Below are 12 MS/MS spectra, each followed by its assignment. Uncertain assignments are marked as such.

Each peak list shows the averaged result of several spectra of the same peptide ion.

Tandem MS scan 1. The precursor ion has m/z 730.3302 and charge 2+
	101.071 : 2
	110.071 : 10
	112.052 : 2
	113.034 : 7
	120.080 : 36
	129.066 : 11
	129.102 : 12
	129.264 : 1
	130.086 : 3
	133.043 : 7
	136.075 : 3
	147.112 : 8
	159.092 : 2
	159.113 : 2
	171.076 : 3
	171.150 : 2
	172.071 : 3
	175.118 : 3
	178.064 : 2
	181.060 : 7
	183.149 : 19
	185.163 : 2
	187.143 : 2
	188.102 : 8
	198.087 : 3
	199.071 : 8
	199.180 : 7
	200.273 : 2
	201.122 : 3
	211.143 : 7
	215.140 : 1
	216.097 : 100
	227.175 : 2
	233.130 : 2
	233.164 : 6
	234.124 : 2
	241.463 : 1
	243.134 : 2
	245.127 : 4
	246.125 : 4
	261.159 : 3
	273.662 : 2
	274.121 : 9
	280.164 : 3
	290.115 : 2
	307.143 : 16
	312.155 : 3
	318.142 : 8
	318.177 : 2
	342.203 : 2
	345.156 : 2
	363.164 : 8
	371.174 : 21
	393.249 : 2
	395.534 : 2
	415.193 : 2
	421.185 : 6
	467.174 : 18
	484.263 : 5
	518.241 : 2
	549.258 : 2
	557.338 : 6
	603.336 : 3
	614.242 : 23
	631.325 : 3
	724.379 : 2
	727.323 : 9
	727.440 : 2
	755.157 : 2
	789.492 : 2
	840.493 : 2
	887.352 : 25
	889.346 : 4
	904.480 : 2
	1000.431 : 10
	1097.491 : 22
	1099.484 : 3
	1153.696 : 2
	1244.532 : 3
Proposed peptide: TNFPIC(+57.02)IFC(+57.02)C(+57.02)K
How sure: almost certain
Peak labels: imm(F) (120.08); y1-H2O (129.10); y1-NH3 (130.09); imm(C(cam)) (133.04); y1 (147.11); int(PI-CO) (183.15); a2 (188.10); b2-H2O (198.09); b2-NH3 (199.07); int(PI) (211.14); b2 (216.10); int(IF-CO) (233.16); int(FP) (245.13); int(IC(+57.02)-CO) (246.13); int(IF) (261.16); int(IC(+57.02)) (274.12); y2-NH3 (290.12); y2 (307.14); b3-H2O (345.16); b3 (363.16); int(PIC(+57.02)) (371.17); int(C(+57.02)IF) (421.19); y3 (467.17); int(PIC(+57.02)I) (484.26); int(FPIC(+57.02)) (518.24); y8²⁺ (549.26); y4 (614.24); int(PIC(+57.02)IF) (631.33); y5 (727.32); y6 (887.35); y7 (1000.43); y8 (1097.49)

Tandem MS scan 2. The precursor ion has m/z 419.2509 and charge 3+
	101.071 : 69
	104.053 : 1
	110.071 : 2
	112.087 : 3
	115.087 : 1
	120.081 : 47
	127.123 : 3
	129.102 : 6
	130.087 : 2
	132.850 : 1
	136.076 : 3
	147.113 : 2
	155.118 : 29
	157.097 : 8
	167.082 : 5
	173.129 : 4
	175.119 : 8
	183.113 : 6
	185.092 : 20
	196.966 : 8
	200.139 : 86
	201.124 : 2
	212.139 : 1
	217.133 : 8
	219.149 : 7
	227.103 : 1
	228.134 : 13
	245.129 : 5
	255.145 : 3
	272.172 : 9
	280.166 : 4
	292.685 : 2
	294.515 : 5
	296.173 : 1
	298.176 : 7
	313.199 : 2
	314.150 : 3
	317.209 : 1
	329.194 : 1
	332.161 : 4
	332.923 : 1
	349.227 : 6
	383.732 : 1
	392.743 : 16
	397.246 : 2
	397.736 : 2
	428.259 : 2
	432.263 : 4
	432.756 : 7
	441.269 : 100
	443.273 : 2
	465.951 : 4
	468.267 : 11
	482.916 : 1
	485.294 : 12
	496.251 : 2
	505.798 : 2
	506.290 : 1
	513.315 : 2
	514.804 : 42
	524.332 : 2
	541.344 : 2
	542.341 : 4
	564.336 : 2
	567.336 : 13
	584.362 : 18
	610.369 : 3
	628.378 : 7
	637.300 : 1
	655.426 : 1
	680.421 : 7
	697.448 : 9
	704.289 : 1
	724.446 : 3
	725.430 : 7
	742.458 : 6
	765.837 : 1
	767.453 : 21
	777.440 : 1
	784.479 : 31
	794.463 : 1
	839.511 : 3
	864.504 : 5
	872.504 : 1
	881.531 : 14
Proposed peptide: LNFPRSLPRR
How sure: highly likely
Alternative assignments: LNFPSRLPRR - less likely
The peaks leave doubt about the order of one residue pair.
Peak labels (best match): imm(R-NH3) (112.09); imm(F) (120.08); int(SL-CO) (173.13); y1 (175.12); int(SL-H2O) (183.11); a2 (200.14); int(SL) (201.12); int(FP-CO) (217.13); b2 (228.13); int(FP) (245.13); int(SLP-H2O) (280.17); y7³⁺ (294.52); int(SLP) (298.18); y6-H2O²⁺ (383.73); y6²⁺ (392.74); y3 (428.26); y7-H2O²⁺ (432.26); y7-NH3²⁺ (432.76); y7²⁺ (441.27); y8-H2O²⁺ (505.80); y8-NH3²⁺ (506.29); y8²⁺ (514.80); y4-NH3 (524.33); y4 (541.34); y5-H2O (610.37); y5 (628.38); y6-NH3 (767.45); y6 (784.48); y7-NH3 (864.50); y7 (881.53)

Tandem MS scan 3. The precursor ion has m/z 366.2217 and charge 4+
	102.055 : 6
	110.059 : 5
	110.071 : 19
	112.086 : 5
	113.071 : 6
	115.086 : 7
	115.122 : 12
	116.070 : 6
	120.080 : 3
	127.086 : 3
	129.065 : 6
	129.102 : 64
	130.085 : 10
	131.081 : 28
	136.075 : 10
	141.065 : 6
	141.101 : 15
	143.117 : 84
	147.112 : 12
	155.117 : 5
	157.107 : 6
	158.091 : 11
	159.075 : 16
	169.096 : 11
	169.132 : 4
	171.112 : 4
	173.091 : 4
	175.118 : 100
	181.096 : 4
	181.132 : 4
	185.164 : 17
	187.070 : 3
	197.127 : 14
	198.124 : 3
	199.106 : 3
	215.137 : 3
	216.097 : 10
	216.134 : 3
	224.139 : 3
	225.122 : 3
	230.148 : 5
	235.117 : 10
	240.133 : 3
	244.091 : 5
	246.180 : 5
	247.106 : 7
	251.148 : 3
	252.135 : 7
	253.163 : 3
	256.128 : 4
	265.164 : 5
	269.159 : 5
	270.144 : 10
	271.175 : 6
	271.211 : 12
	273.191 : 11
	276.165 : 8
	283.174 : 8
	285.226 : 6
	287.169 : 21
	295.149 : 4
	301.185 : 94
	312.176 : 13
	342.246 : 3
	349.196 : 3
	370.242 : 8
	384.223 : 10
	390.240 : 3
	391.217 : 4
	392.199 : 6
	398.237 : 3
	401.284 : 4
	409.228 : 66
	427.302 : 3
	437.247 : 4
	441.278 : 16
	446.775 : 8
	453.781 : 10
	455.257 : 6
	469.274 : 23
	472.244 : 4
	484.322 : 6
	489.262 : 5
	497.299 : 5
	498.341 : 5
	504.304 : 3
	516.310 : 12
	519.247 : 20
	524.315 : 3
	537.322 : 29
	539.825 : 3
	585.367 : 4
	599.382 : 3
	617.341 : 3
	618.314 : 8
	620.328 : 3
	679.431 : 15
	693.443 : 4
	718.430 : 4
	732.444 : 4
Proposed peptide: KSAPSIGGVKKPHR
How sure: almost certain
Peak labels: imm(H) (110.07); imm(R-NH3) (112.09); y1-H2O (157.11); y1-NH3 (158.09); y1 (175.12); b2-H2O (198.12); b2-NH3 (199.11); b2 (216.13); int(SAP) (256.13); b3-NH3 (270.14); b3 (287.17); y2-NH3 (295.15); y2 (312.18); b4 (384.22); y3-H2O (391.22); y3-NH3 (392.20); y3 (409.23); y4 (537.32); y10²⁺ (539.83)

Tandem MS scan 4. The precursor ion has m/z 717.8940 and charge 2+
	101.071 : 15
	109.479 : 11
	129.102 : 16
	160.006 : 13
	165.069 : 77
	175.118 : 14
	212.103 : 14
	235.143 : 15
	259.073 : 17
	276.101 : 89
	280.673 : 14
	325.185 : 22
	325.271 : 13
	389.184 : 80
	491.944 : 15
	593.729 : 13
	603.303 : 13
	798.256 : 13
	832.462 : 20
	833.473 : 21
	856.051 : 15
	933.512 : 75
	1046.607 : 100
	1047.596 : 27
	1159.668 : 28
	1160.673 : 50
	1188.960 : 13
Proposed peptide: M(+15.99)QLLTLVQSMVR
How sure: highly likely
Peak labels: imm(Q) (101.07); y1 (175.12); b2-CH4SO (212.10); b2-NH3 (259.07); b2 (276.10); b3-CH4SO (325.19); b3 (389.18); b5 (603.30); y7 (832.46); y7 13C (833.47); y8 (933.51); y9 (1046.61); y9 13C (1047.60); y10 (1159.67)

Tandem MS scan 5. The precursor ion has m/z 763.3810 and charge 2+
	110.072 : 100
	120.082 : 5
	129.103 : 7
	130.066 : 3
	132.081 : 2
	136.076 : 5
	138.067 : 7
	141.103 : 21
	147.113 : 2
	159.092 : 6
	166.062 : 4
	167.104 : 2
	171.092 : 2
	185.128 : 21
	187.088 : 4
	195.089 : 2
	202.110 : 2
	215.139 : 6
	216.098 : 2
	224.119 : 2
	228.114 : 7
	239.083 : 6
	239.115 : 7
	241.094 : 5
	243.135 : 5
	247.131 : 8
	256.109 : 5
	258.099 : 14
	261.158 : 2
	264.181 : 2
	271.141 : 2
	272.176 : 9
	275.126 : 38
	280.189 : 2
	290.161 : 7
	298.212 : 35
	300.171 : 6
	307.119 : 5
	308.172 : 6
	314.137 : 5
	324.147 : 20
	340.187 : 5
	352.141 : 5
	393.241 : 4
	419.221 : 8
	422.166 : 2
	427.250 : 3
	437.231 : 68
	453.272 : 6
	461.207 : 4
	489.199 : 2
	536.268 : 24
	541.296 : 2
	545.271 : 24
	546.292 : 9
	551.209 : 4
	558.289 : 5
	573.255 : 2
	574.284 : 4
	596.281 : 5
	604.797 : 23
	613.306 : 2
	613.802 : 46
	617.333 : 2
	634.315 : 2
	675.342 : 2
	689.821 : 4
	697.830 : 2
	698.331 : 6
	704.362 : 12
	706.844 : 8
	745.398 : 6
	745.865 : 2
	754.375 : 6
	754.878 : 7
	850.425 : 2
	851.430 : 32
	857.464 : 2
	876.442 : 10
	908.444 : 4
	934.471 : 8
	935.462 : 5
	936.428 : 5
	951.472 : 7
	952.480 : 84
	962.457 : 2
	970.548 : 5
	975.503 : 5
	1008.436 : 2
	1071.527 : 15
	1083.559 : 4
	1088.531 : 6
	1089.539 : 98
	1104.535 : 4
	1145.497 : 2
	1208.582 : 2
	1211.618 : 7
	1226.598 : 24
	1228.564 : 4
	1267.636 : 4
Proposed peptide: WIHEDVERQWK
How sure: highly likely
Peak labels: imm(H) (110.07); y1-H2O (129.10); y1 (147.11); imm(W) (159.09); a2 (272.18); b2 (300.17); b3-H2O (419.22); b3 (437.23); y8-H2O²⁺ (536.27); y8²⁺ (545.27); y9-H2O²⁺ (604.80); y9²⁺ (613.80); parent-H2O²⁺ (754.38); parent-NH3²⁺ (754.88); y8-H2O (1071.53); y8 (1089.54); y9-H2O (1208.58); y9 (1226.60)

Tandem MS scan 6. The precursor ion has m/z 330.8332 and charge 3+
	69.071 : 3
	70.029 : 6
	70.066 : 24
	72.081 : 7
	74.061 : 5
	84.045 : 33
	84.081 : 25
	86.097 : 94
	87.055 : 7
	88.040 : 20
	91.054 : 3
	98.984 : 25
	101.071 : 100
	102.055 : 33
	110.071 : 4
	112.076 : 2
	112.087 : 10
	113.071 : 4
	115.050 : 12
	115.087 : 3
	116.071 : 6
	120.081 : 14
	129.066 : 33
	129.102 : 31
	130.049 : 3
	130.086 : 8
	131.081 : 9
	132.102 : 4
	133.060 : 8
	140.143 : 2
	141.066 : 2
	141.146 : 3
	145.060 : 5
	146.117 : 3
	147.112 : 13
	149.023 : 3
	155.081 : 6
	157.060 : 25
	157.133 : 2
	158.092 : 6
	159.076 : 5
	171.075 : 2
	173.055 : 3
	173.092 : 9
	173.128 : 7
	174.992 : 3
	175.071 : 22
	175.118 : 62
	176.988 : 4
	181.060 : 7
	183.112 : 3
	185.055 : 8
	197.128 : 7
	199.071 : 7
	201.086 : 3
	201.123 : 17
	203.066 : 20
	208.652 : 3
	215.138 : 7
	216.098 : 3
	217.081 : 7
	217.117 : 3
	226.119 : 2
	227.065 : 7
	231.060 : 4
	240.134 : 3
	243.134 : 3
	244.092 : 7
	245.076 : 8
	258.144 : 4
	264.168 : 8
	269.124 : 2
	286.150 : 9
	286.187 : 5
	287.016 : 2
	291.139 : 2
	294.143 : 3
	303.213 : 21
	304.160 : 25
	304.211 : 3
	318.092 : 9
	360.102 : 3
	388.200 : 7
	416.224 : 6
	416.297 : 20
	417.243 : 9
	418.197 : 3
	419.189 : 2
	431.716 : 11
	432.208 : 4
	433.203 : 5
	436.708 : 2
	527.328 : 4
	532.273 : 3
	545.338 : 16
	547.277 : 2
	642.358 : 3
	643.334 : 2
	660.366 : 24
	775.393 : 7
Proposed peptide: GASDDEIKR
How sure: almost certain
Peak labels: imm(E-H2O) (84.05); imm(K-NH3) (84.08); imm(L/I) (86.10); imm(D) (88.04); a2 (101.07); imm(E) (102.06); imm(R-NH3) (112.09); b2 (129.07); y1-NH3 (158.09); y1 (175.12); y3²⁺ (208.65); b3 (216.10); y4-H2O²⁺ (264.17); y2-NH3 (286.19); y2 (303.21); y2 13C (304.21); int(SDD) (318.09); int(DDE) (360.10); y6²⁺ (388.20); y3 (416.30); y7²⁺ (431.72); y4-H2O (527.33); y4 (545.34); y5-H2O (642.36); y5-NH3 (643.33); y5 (660.37); y6 (775.39)

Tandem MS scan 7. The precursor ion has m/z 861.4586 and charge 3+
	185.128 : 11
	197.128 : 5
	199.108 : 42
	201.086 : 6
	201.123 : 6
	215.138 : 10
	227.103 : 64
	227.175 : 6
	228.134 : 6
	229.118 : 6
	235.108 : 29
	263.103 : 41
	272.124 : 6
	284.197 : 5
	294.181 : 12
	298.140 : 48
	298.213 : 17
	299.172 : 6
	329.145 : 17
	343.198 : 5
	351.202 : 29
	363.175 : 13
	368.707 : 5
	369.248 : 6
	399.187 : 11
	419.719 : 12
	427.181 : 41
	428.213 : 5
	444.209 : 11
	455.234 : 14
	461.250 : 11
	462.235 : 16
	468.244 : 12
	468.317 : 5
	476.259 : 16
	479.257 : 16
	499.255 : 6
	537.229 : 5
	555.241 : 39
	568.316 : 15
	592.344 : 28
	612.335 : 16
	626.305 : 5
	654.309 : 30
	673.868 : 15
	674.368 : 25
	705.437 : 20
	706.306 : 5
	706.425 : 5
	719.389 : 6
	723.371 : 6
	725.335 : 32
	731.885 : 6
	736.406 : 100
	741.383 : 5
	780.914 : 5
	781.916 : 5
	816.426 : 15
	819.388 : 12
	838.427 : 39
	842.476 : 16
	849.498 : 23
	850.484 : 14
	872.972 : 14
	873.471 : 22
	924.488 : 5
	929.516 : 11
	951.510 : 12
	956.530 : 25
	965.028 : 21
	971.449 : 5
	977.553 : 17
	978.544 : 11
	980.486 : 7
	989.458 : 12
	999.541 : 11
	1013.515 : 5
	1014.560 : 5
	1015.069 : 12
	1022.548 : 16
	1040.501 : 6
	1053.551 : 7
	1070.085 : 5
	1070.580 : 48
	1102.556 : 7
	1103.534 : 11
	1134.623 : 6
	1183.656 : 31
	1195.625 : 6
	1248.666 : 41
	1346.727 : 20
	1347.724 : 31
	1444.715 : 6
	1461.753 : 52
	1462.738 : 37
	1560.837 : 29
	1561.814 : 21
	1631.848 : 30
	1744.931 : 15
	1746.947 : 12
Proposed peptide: PEAEQVALLAVDYLNNHLLQGFK
How sure: almost certain
Peak labels: int(AL) (185.13); a2 (199.11); int(EA) (201.09); b2 (227.10); int(LL) (227.18); int(QV) (228.13); int(VAL) (284.20); y2 (294.18); b3 (298.14); int(ALL) (298.21); int(QVA) (299.17); int(AEQ) (329.15); y3 (351.20); int(ALLA) (369.25); a4 (399.19); b4 (427.18); int(AEQV) (428.21); y4-H2O (461.25); y4-NH3 (462.24); y4 (479.26); b5-H2O (537.23); b5 (555.24); y5 (592.34); a6 (626.31); b6 (654.31); y11²⁺ (673.87); y6 (705.44); b7 (725.34); y13²⁺ (780.91); y14²⁺ (816.43); b8 (838.43); y7 (842.48); y15²⁺ (872.97); y15²⁺ 13C (873.47); y16²⁺ (929.52); b9 (951.51); y8 (956.53); y17²⁺ (965.03); y18²⁺ (1014.56); y18²⁺ 13C (1015.07); b10 (1022.55); y9-NH3 (1053.55); y19-NH3²⁺ (1070.09); y9 (1070.58); y20-NH3²⁺ (1134.62); y10 (1183.66); y11 (1346.73); y11 13C (1347.72); y12-NH3 (1444.72); y12 (1461.75); y12 13C (1462.74); y13 (1560.84); y14 (1631.85); y15 (1744.93)

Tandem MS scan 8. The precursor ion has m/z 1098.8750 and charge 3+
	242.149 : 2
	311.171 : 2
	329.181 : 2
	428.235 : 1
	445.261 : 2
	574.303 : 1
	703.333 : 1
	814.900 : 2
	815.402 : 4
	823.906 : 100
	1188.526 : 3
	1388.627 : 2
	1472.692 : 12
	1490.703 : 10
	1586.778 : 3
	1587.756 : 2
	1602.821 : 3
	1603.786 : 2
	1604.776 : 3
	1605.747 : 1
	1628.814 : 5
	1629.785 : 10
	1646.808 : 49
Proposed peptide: Q(-17.03)QDEQLRALQERLGRQQRDMEEERNR
How sure: about even
Peak labels: int(QL) (242.15); y3-NH3 (428.24); y3 (445.26); y4 (574.30); y5 (703.33); y12-H2O²⁺ (814.90); y12-NH3²⁺ (815.40); y12²⁺ (823.91); y11-H2O (1472.69); y11 (1490.70); y12-H2O (1628.81); y12-NH3 (1629.79); y12 (1646.81)

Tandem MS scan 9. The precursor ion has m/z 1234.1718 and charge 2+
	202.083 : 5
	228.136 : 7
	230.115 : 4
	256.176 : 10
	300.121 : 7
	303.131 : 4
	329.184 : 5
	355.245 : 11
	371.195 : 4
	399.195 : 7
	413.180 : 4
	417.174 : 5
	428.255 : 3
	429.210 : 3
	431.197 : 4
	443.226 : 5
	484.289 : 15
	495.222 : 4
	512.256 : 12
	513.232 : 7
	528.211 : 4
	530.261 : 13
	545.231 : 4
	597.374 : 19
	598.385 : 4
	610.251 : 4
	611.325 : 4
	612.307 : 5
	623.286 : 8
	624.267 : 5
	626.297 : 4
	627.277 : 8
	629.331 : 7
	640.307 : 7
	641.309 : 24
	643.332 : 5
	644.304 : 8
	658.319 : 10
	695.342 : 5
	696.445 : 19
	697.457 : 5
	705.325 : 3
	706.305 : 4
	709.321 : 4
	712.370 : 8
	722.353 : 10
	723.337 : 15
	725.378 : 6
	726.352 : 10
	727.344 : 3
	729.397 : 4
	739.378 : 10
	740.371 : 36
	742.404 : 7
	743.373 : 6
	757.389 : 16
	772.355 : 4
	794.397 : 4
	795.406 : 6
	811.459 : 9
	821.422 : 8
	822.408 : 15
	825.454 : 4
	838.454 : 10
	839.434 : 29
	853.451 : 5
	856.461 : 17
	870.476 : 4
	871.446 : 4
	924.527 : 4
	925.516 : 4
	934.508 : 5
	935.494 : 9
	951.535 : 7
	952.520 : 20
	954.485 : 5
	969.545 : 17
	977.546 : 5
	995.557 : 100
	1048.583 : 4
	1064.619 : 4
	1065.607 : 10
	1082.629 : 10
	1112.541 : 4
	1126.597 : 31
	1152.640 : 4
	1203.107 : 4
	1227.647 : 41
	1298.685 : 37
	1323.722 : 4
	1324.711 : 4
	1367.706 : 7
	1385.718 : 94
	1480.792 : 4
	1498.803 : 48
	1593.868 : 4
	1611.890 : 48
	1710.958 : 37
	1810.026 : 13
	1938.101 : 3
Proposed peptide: NLLDTSIVLISFSILGLSM(+15.99)QSLS
How sure: highly likely
Peak labels: b2 (228.14); int(QSL) (329.18); b6-H2O (626.30); b6-NH3 (627.28); b6 (644.30); b7-H2O (739.38); b7-NH3 (740.37); b7 (757.39); b8-H2O (838.45); b8-NH3 (839.43); b8 (856.46); b9-H2O (951.54); b9-NH3 (952.52); b9 (969.55); b10-H2O (1064.62); b10-NH3 (1065.61); b10 (1082.63); b11-NH3 (1152.64); y12 (1298.69); y13-H2O (1367.71); y13 (1385.72); y14-H2O (1480.79); y14 (1498.80); y15-H2O (1593.87); y15 (1611.89); y16 (1710.96)

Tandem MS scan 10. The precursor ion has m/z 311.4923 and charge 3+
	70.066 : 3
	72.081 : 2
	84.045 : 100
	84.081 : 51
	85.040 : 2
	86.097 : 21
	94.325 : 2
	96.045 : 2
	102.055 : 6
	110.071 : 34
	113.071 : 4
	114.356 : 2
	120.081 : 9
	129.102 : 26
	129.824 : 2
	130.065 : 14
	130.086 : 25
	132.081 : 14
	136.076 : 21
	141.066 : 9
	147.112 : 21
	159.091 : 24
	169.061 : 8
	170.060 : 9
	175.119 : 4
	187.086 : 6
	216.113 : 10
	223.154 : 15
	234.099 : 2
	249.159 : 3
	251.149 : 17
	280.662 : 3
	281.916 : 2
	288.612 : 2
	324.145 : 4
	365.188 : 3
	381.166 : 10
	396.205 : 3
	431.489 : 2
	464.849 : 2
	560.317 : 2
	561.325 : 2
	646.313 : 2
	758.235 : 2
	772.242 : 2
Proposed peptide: EGWHLYK
How sure: highly likely
Peak labels: imm(E-H2O) (84.05); imm(K-NH3) (84.08); imm(L/I) (86.10); a1 (102.06); imm(H) (110.07); y1-H2O (129.10); y1-NH3 (130.09); imm(Y) (136.08); y1 (147.11); imm(W) (159.09); b2-H2O (169.06); y4²⁺ (280.66); y5-NH3²⁺ (365.19); int(GWH) (381.17); y4 (560.32)

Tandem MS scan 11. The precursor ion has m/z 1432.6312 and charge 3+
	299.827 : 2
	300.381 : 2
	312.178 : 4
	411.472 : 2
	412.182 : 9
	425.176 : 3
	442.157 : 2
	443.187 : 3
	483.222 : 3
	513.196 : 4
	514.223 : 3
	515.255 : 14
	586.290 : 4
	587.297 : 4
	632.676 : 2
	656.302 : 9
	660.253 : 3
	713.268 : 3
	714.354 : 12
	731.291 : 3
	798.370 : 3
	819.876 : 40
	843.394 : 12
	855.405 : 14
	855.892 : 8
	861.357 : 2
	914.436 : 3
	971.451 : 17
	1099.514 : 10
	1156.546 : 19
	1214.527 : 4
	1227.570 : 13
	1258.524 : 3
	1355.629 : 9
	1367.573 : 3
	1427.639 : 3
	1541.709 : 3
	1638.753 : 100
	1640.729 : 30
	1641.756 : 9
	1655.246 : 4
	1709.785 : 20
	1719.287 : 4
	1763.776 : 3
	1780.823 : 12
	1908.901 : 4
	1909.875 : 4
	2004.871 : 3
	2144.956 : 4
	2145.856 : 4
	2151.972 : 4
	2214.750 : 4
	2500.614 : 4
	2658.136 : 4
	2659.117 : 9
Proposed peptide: ESGEGAEAEGATAEGAKDEAAAAAGGEGAAAPGEQAGGAGAEGAAGGEPR
How sure: highly likely
Peak labels: int(PGEQ) (412.18); b5-H2O (442.16); int(PGEQA) (483.22); b6-H2O (513.20); y5 (515.26); y6 (586.29); b7 (660.25); b8-H2O (713.27); y8 (714.35); b8 (731.29); y19²⁺ (819.88); y9 (843.39); y20²⁺ (855.41); y20²⁺ 13C (855.89); y10 (914.44); y11 (971.45); y13 (1099.51); y14 (1156.55); b28-NH3²⁺ (1214.53); y15 (1227.57); b29²⁺ (1258.52); y16 (1355.63); y18 (1541.71); y19 (1638.75); y20 (1709.79); y21-NH3 (1763.78); y21 (1780.82); y23 (1908.90); y45-H2O²⁺ (1909.88); b24 (2144.96); y26 (2151.97); b31 (2658.14); b31 13C (2659.12)

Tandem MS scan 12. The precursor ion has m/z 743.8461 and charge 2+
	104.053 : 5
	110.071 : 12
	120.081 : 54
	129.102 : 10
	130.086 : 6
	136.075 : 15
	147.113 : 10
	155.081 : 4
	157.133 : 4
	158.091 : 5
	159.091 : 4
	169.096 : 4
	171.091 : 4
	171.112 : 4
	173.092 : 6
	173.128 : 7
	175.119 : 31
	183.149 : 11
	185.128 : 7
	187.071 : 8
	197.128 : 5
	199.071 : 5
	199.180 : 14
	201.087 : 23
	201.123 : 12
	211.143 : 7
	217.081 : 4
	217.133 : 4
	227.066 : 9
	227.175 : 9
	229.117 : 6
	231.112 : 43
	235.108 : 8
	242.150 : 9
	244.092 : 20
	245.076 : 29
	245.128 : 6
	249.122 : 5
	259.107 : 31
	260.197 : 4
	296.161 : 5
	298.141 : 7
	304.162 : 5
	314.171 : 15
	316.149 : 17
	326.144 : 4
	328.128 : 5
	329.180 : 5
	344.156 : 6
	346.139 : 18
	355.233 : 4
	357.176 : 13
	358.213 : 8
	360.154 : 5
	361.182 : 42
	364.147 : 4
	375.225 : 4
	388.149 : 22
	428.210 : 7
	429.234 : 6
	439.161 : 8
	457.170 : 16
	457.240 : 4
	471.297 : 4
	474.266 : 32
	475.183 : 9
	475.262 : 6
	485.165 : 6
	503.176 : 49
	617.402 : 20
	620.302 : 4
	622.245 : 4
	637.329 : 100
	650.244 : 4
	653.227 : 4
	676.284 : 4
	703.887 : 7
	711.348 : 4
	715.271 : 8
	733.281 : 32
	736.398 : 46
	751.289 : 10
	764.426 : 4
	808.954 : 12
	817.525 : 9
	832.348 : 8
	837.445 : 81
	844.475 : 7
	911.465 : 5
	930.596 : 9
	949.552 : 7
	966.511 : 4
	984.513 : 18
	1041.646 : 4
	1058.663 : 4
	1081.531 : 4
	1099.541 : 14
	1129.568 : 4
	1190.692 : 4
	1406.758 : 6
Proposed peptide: Q(-17.03)FEDFTVYLGER
How sure: almost certain
Peak labels: imm(F) (120.08); imm(Y) (136.08); y1-NH3 (158.09); int(LG) (171.11); int(TV-CO) (173.13); y1 (175.12); int(GE) (187.07); int(TV) (201.12); int(ED-CO) (217.08); int(ED-H2O) (227.07); a2 (231.11); int(ED) (245.08); int(FT) (249.12); b2 (259.11); y2 (304.16); y3-NH3 (344.16); int(DFT-H2O) (346.14); a3 (360.15); y3 (361.18); int(DFT) (364.15); b3 (388.15); y4-NH3 (457.24); y4 (474.27); a4 (475.18); y4 13C (475.26); b4-H2O (485.17); b4 (503.18); y5-NH3 (620.30); a5 (622.25); y5 (637.33); b5 (650.24); b6-H2O (733.28); y6 (736.40); b6 (751.29); b7-H2O (832.35); y7 (837.45); y8-H2O (966.51); y8 (984.51); y9-H2O (1081.53); y9 (1099.54)

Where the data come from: The sample material stems from Mus musculus. Fragmentation mode: HCD.